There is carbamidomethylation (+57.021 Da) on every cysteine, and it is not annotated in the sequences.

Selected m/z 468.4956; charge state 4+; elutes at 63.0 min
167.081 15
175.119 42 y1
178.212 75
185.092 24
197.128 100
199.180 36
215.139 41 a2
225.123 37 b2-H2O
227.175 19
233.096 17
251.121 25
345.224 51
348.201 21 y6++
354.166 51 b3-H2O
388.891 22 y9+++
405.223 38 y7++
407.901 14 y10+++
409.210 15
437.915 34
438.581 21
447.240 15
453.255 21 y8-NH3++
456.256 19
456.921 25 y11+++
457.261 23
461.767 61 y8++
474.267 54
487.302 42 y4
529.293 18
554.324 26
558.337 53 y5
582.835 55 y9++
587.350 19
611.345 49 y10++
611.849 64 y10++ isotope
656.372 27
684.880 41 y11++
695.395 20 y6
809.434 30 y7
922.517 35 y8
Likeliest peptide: ELEMFGK[GG]LNHANVVR (prob. 0.99)
Mods: a diglycine remnant of ubiquitin on K7
Monoisotopic mass: 1869.9520 Da
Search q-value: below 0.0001
From protein: Inactive tyrosine-protein kinase 7 (PTK7, Q13308)
Location: 846-860
Organism: Homo sapiens
Precursor neutral mass: 1869.953 Da
Residues the ladder does not order: E1-M4, N12-V14

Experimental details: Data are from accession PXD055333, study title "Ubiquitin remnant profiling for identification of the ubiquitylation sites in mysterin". Origin (species): Homo sapiens. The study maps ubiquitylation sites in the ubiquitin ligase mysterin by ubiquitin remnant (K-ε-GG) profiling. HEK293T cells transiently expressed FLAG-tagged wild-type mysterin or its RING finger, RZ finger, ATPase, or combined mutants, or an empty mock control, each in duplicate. HEK293T lysates trypsin-digested; K-ε-GG ubiquitin remnant peptides enriched (PTMScan kit); EASY-nLC 1200 C18 120-min gradient; Orbitrap Fusion Lumos DDA, HCD 30%. Conditions of this sample: strain: HEK293T; material: cells; genotype: mysterin RING finger mutant (H4014N) overexpression; extract: K-ε-GG ubiquitin remnant peptide enrichment. Protein digestion was performed with trypsin. Setup: Orbitrap Fusion Lumos, HCD.